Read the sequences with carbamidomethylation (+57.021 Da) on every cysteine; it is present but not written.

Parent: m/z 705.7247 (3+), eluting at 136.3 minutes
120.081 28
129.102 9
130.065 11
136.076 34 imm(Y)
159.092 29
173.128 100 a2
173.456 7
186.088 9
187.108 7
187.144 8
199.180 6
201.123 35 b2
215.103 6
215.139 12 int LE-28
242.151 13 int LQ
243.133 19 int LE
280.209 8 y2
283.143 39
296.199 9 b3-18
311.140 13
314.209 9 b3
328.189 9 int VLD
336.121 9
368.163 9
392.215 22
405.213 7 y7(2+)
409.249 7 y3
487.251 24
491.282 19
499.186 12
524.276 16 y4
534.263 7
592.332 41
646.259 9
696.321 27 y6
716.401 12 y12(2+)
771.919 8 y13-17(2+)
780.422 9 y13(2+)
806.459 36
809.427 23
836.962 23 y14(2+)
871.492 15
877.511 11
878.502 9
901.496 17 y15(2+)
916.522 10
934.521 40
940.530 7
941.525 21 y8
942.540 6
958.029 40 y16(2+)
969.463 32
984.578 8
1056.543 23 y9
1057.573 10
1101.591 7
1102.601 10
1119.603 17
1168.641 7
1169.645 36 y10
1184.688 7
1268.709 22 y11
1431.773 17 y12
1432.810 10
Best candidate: TVLELQYVLDK[+4.0251]LGDDEVR[+6.0201]
Chance of being right: 99%
PTMs: a SILAC label on K11 and a heavy SILAC label on R18; Chemical formula: C87[13C]6H149[2H]4N23O32; Monoisotopic mass: 2114.1504 Da; Intensity explained: 47%; Cleavages seen: 14 of 17; From protein: Caprin-1 (CAPRIN1, Q14444); Order taken from the database: T1-V2, G13-D14, V17-R18

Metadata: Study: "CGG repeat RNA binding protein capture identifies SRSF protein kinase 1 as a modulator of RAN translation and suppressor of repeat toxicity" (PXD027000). Biological source: Homo sapiens. Experimental condition: strain: HEK293T; material: cells; extract: FLAG pull-down of PP7-tagged RNA. enzyme=trypsin. Recorded with HCD fragmentation (instrument: Orbitrap Fusion).